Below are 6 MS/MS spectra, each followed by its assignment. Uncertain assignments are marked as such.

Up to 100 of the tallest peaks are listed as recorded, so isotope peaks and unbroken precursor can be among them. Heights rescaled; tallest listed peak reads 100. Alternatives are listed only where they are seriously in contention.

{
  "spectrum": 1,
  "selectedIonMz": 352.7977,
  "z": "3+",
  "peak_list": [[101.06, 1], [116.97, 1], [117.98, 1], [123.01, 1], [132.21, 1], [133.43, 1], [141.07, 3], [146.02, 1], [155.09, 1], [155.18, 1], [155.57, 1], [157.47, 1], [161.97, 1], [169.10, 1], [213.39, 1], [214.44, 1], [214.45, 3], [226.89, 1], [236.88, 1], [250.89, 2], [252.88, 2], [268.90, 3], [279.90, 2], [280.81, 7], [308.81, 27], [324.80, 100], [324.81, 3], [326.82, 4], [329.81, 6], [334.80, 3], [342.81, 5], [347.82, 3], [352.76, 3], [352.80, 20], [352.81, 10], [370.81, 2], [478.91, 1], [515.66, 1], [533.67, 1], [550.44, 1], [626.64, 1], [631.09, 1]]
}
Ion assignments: nothing assigned
Putative peptide: no confident match

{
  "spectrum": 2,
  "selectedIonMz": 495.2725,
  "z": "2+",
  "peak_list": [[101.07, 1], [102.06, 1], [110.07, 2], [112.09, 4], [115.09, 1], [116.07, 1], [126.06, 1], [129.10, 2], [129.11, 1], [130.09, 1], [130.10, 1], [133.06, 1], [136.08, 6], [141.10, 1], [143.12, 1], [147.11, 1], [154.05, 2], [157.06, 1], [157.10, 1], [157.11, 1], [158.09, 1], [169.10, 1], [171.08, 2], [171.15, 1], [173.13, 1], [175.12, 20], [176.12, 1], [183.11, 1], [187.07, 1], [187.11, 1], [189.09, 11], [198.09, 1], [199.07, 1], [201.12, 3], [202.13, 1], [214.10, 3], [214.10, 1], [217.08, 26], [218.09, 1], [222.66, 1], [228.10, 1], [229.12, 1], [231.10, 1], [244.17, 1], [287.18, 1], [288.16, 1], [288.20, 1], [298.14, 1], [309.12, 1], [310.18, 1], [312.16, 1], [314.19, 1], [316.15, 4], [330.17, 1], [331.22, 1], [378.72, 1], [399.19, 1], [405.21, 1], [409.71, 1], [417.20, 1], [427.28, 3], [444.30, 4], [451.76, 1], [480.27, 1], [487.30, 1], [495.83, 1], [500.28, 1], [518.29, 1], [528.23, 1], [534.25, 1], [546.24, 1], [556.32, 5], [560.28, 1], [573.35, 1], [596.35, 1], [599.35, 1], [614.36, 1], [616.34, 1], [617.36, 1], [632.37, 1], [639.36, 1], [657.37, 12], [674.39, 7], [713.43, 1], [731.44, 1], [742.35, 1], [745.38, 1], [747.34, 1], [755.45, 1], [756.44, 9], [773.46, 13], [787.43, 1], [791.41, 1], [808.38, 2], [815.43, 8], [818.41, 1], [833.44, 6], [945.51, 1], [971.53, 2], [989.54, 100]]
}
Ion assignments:
ion	m/z
y1 +R	175.12
y2 +R	331.22
y3 +L	444.30
y4 +E	573.35
y4^2+	287.18
y5 +T	674.39
y6 +V	773.46
y7^2+ +E	451.76
b2 +SE	217.08
b3 +V	316.15
b4 +T	417.20
b5 +E	546.24
b7 +LR	815.43
y1-H2O	157.11
y1-NH3	158.09
y2-NH3	314.19
y3-NH3	427.28
y4-NH3	556.32
y5-NH3	657.37
y6-H2O	755.45
y6-NH3	756.44
y6-NH3^2+	378.72
b2-H2O	199.07
b3-H2O	298.14
b4-H2O	399.19
b5-H2O	528.23
a2	189.09
a3	288.16
a7	787.43
precursor	989.54
internal VT-CO	173.13
internal VT-H2O	183.11
internal VT	201.12
internal EV	229.12
internal TE	231.10
internal EVT-H2O	312.16
internal EVT	330.17
internal TELR	500.28
imm E	102.06
imm R-NH3	112.09
imm R	129.11
y1 iso1	176.12
internal VT iso1	202.13
b2 iso1	218.09
Putative peptide: SEVTELRR
Conf.: 85%
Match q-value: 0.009

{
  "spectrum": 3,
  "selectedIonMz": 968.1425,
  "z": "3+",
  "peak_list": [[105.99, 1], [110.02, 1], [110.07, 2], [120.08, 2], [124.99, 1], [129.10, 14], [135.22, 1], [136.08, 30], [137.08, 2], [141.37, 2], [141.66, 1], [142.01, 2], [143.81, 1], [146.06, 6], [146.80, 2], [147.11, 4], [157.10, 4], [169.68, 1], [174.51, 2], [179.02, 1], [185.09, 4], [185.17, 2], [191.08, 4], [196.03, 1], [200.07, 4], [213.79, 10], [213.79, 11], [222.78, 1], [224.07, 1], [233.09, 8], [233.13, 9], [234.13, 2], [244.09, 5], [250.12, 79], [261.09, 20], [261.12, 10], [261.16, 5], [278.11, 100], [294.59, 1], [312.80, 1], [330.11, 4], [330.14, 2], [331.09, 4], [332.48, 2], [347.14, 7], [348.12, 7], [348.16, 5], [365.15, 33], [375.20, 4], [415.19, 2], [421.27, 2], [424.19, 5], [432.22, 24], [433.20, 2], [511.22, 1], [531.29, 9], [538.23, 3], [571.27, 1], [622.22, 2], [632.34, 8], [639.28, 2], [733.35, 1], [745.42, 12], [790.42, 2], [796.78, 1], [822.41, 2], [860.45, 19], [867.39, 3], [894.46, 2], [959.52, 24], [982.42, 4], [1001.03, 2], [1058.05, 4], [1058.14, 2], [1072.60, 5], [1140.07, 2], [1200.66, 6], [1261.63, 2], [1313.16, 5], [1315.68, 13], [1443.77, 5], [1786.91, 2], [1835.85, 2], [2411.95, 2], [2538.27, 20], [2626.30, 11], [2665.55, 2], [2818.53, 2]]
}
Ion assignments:
ion	m/z
y1 +K	147.11
y2 +N	261.16
y3 +N	375.20
y4 +G	432.22
y5 +V	531.29
y6 +T	632.34
y7 +L	745.42
y8 +D	860.45
y9 +V	959.52
y10 +I	1072.60
y11 +Q	1200.66
y12 +D	1315.68
y13 +K	1443.77
y16 +DDL	1786.91
y18^2+ +TI	1001.03
y19^2+ +N	1058.05
y22 +PYY	2538.27
y23^2+ +S	1313.16
b2 +NY	278.11
b3 +S	365.15
y1-H2O	129.10
y4-NH3	415.19
b2-NH3	261.09
b3-H2O	347.14
b3-NH3	348.12
a2	250.12
internal VG	157.10
internal SP	185.09
internal PY-CO	233.13
internal DQ	244.09
internal PY	261.12
internal YSP-H2O	330.14
internal YSP	348.16
internal PYY	424.19
internal YSPY	511.22
internal PYYN	538.23
internal PYYNT	639.28
imm Y	136.08
imm Y iso1	137.08
internal PY-CO iso1	234.13
Putative peptide: NYSPYYNTIDDLKDQIVDLTVGNNK
Conf.: 99%
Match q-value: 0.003

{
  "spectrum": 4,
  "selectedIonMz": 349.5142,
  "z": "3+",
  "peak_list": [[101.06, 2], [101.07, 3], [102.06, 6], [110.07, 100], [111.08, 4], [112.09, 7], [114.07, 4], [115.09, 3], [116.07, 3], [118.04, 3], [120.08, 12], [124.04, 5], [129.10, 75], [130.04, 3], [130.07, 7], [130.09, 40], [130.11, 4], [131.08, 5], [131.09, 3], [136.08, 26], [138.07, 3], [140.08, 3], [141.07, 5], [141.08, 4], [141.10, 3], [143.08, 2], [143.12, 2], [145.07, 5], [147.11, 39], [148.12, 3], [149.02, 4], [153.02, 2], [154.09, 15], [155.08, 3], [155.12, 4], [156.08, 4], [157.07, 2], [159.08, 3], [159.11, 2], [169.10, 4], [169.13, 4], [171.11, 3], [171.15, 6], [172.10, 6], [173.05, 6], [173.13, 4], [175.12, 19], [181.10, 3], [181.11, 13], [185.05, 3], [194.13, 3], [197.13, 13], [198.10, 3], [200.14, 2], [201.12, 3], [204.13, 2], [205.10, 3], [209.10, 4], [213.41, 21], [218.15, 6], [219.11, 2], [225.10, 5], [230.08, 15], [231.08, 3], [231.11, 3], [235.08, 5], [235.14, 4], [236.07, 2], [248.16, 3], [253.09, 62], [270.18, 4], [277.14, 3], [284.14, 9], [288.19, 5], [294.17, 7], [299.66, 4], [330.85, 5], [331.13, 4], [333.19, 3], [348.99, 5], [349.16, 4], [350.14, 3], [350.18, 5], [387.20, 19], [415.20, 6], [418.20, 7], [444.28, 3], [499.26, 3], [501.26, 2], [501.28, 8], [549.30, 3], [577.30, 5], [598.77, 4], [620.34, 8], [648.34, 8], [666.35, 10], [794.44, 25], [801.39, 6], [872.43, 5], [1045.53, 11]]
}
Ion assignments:
ion	m/z
y1 +K	147.11
y2 +A	218.15
y4 +PW	501.28
y6 +HR	794.44
b2 +HD	253.09
b6^2+	415.20
y1-H2O	129.10
y1-NH3	130.09
y2-H2O	200.14
y2-NH3	201.12
y3-NH3	387.20
b2-H2O	235.08
b2-H2O^2+	118.04
a2	225.10
internal HRPW	577.30
imm H	110.07
imm R-NH3	112.09
imm H iso1	111.08
y1-NH3 iso1	131.09
y1 iso1	148.12
Putative peptide: HDHRPWAK
Conf.: 60%

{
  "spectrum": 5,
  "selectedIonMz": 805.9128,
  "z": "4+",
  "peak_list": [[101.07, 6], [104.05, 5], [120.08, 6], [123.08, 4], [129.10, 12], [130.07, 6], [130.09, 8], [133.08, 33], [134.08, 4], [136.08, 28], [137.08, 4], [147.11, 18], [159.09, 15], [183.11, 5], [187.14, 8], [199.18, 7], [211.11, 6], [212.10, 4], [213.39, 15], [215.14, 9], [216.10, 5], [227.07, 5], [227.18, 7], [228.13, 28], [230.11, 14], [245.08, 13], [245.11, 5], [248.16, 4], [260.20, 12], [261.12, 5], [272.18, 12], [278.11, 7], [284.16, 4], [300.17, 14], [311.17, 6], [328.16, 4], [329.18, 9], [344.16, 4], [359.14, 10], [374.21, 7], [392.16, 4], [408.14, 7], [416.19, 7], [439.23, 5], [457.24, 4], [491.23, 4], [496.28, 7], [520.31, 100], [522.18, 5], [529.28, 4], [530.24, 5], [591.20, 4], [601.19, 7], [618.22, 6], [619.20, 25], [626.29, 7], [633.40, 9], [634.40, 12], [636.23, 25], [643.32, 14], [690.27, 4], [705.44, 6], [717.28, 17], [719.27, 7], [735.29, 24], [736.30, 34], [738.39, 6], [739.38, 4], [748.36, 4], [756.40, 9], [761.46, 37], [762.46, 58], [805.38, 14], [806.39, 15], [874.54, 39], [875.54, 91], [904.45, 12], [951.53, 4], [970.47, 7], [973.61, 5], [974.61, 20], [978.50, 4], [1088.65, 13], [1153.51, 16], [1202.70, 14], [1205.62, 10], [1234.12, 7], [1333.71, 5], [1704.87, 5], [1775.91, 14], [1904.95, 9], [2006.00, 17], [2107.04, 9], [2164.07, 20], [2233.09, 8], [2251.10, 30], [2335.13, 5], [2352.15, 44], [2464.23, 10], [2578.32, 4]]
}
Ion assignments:
ion	m/z
y1 +K	147.11
y2 +T	248.16
y4 +TF	496.28
y6 +HD	748.36
y8 +VG	904.45
y11 +STL	1205.62
y12 +K	1333.71
y15 +NAW	1704.87
y16 +A	1775.91
y17 +E	1904.95
y18 +T	2006.00
y19 +T	2107.04
y20 +G	2164.07
y21 +S	2251.10
y22 +T	2352.15
y24 +LL	2578.32
b2 +IN	228.13
b3 +T	329.18
b4 +Q	457.24
b5 +W	643.32
b6 +L	756.40
y1-H2O	129.10
y1-NH3	130.09
y21-H2O	2233.09
y22-NH3	2335.13
b2-NH3	211.11
b3-H2O	311.17
b4-H2O	439.23
b5-NH3	626.29
b6-H2O	738.39
b6-NH3	739.38
internal NTQ	344.16
internal TQW	416.19
internal TQWL	529.28
internal NTQW	530.24
imm Q	101.07
imm F	120.08
imm W	159.09
Putative peptide: INTQWLLTSGTTEANAWKSTLVGHDTFTK
Conf.: 99%
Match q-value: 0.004

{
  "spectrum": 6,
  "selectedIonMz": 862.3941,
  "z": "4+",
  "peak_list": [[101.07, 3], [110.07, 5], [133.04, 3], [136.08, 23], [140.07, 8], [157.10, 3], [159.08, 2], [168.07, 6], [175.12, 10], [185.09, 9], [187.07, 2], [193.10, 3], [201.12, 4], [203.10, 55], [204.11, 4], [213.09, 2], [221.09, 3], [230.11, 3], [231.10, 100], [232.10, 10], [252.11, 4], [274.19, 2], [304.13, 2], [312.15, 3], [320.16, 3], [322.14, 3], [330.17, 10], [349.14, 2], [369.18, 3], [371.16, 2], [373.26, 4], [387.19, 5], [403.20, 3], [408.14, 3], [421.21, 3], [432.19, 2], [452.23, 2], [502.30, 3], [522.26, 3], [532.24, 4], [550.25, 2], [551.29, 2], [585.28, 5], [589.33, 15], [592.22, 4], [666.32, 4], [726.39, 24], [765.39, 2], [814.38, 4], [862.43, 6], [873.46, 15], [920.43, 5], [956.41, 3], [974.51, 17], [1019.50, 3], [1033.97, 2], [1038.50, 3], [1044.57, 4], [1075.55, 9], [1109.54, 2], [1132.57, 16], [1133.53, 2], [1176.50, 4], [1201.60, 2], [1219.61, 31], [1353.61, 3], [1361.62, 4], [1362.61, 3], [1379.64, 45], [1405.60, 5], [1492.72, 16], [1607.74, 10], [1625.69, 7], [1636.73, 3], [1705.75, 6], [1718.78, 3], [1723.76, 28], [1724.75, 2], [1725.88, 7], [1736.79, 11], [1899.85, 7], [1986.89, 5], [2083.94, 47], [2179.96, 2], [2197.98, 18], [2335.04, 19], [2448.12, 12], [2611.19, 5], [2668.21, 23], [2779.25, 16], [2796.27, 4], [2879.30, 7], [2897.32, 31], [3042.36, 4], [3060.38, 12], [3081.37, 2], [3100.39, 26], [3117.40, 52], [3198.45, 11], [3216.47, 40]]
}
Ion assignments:
ion	m/z
y1 +R	175.12
y2 +V	274.19
y3 +V	373.26
y4 +E	502.30
y5 +S	589.33
y6 +H	726.39
y7 +F	873.46
y8 +T	974.51
y9 +T	1075.55
y10 +G	1132.57
y11 +S	1219.61
y12 +C[Carbamidomethyl]	1379.64
y13 +I	1492.72
y14 +D	1607.74
y15 +E	1736.79
y16 +Y	1899.85
y17 +S	1986.89
y18 +P	2083.94
y19 +N	2197.98
y20 +H	2335.04
y21 +L	2448.12
y22 +Y	2611.19
y23 +G	2668.21
y24 +Q	2796.27
y25 +T	2897.32
y26 +Y	3060.38
y27 +G	3117.40
y28 +V	3216.47
b2 +TE	231.10
b3 +V	330.17
b4 +G	387.19
b5 +Y	550.25
b29^2+	1636.73
y11-H2O	1201.60
y12-H2O	1361.62
y15-H2O	1718.78
y19-H2O	2179.96
y24-NH3	2779.25
y25-H2O	2879.30
y26-H2O	3042.36
y27-NH3	3100.39
y28-H2O	3198.45
b2-H2O	213.09
b3-H2O	312.15
b4-H2O	369.18
b5-H2O	532.24
a2	203.10
a5	522.26
internal VG	157.10
internal GT	159.08
internal PS	185.09
internal GY-CO	193.10
internal GY	221.09
internal TQ	230.11
internal HN	252.11
internal GYT-H2O	304.13
internal VGY	320.16
internal GYT	322.14
internal YED	408.14
internal VGYT	421.21
internal PSYED	592.22
imm Q	101.07
imm H	110.07
imm C(cam)	133.04
imm Y	136.08
a2 iso1	204.11
b2 iso1	232.10
y12-H2O iso1	1362.61
Putative peptide: TEVGYTQGYLHNPSYEDIC[Carbamidomethyl]SGTTFHSEVVR
Conf.: 99%
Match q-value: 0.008

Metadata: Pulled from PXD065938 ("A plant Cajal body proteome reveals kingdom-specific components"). The sample was sourced from Nicotiana benthamiana. The proteins were cleaved with trypsin. These are deconvoluted peaks, so an ion of higher charge, the precursor included, can appear at its 1+ m/z.